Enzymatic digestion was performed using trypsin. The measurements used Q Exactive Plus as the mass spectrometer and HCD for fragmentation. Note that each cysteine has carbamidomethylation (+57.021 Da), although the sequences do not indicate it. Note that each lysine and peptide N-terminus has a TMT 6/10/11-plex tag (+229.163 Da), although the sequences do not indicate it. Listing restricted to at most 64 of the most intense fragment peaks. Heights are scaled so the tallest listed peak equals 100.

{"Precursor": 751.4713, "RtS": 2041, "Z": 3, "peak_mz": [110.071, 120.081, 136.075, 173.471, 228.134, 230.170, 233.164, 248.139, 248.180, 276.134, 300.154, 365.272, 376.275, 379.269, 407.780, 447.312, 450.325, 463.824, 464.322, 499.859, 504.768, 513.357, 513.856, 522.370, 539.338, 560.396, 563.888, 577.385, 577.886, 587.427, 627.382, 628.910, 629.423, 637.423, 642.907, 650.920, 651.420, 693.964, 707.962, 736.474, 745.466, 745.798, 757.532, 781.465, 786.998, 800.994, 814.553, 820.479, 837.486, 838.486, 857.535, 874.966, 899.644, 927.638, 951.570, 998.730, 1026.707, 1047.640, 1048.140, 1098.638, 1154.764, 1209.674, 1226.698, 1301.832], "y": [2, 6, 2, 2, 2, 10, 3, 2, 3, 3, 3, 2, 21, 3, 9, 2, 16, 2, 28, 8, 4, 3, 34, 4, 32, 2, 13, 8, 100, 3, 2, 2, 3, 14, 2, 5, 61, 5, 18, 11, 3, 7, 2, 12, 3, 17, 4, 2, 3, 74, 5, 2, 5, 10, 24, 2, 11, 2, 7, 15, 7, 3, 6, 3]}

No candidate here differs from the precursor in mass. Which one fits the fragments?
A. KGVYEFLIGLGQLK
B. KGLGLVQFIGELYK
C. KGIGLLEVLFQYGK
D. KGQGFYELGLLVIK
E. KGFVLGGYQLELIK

The answer is B, KGLGLVQFIGELYK. Compare the matched b and y ions: 2 for A, 24 for B, 8 for C, 2 for D and 2 for E.

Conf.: 99%
Peak identities: 120.081 (imm F), 136.075 (imm Y), 228.134 (internal VQ), 230.170 (intact tag), 248.139 (internal QF-CO), 276.134 (internal QF), 300.154 (internal IGE), 376.275 (y1), 379.269 (b3(2+)), 407.780 (b4(2+)), 464.322 (b5(2+)), 513.856 (b6(2+)), 539.338 (y2), 577.886 (b7(2+)), 587.427 (b1), 642.907 (b8-NH3(2+)), 651.420 (b8(2+)), 707.962 (b9(2+)), 736.474 (b10(2+)), 745.466 (p-H2O(3+)), 745.798 (p-NH3(3+)), 757.532 (b3), 781.465 (y4), 800.994 (b11(2+)), 814.553 (b4), 820.479 (y5-H2O), 838.486 (y5), 857.535 (b12(2+)), 899.644 (a5), 927.638 (b5), 951.570 (y6), 1026.707 (b6), 1098.638 (y7), 1154.764 (b7), 1209.674 (y8-NH3), 1226.698 (y8), 1301.832 (b8)